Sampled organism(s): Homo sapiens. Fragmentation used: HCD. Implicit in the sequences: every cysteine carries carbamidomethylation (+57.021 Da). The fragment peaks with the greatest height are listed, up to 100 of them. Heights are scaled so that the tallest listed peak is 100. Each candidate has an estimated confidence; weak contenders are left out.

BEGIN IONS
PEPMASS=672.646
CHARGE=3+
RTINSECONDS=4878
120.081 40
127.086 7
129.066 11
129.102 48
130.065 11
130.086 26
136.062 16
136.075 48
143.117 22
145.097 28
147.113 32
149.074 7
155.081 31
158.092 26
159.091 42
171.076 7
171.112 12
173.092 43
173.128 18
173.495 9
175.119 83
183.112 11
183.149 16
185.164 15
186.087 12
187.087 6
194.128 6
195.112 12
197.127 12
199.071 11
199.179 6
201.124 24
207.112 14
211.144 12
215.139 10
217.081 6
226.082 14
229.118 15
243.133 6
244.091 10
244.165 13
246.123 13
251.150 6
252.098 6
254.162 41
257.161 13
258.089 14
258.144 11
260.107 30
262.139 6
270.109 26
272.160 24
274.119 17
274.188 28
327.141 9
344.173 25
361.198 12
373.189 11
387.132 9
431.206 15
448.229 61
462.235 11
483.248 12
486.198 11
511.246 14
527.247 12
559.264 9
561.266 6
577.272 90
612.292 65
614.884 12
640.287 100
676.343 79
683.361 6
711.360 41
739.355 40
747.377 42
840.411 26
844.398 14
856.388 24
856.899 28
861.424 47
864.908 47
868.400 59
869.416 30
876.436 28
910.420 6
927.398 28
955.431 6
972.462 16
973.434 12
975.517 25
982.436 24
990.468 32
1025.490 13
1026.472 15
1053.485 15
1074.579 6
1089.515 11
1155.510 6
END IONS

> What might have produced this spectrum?
ATDPRPCEVENAVESWR
Confidence: 0.99

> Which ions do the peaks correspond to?
640.29 → internal-PRPCE
577.27 → y4
175.12 → y1
676.34 → y5
448.23 → y3
861.42 → y7
864.91 → y14++
173.09 → b2
159.09 → imm W
747.38 → y6
739.36 → internal-PRPCEV
990.47 → y8
155.08 → b2-H2O
145.10 → a2
927.40 → b8
158.09 → y1-NH3
270.11 → b3-H2O
344.17 → y2-NH3
856.39 → y14-NH3++
972.46 → y8-H2O
1026.47 → b9
844.40 → y7-NH3
511.25 → internal-PRPC
973.43 → y8-NH3
361.20 → y2
486.20 → internal-PCEV
387.13 → internal-PCE
559.26 → y4-H2O
1155.51 → b10

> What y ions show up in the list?
y1, y2, y3, y4, y5, y6, y7, y8 and y14.